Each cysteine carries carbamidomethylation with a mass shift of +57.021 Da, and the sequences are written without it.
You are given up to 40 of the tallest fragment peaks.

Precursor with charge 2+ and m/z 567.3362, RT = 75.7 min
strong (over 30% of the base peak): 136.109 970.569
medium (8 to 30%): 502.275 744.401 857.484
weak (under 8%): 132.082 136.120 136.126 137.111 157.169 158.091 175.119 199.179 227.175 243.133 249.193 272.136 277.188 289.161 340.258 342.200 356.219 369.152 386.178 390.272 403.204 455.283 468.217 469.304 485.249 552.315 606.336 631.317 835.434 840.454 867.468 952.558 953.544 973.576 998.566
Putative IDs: {"[Dimethyl:2H(4)]-MILLEVNNR": "90%"}
Elemental formula: C49H84[2H]4N14O14S; Theoretical neutral mass: 1132.6576 Da; Precursor error: +0.2 ppm; Species: Mus musculus; Precursor neutral mass: 1132.658 Da; Residues whose order the peaks leave open: none
Peak identities: a(1) (136.11) | a(1) M+1 (137.11) | y(1)-NH3 (158.09) | y(1) (175.12) | int(IL-CO) (199.18) | int(IL) (227.18) | int(LE) (243.13) | a(2) (249.19) | y(2)-NH3 (272.14) | b(2) (277.19) | y(2) (289.16) | int(ILL) (340.26) | int(LEV) (342.20) | int(LLE) (356.22) | y(3)-NH3 (386.18) | b(3) (390.27) | y(3) (403.20) | int(LLEV) (455.28) | int(ILLE) (469.30) | y(4)-NH3 (485.25) | y(4) (502.28) | y(5) (631.32) | y(6) (744.40) | y(7)-NH3 (840.45) | y(7) (857.48) | y(8)-H2O (952.56) | y(8)-NH3 (953.54) | y(8) (970.57)

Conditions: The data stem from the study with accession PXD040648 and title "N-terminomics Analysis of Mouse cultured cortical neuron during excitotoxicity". Sample source (organism): Mus musculus. Recorded for this sample: strain: C57BL/6; material: primary cortical neurons (embryonic, 7 days in vitro); medium: neurobasal medium with B27; extract: N-terminal peptide enrichment (TAILS); fraction: fraction 2. The proteins had been digested by trypsin. Data were collected with HCD fragmentation on LTQ Orbitrap.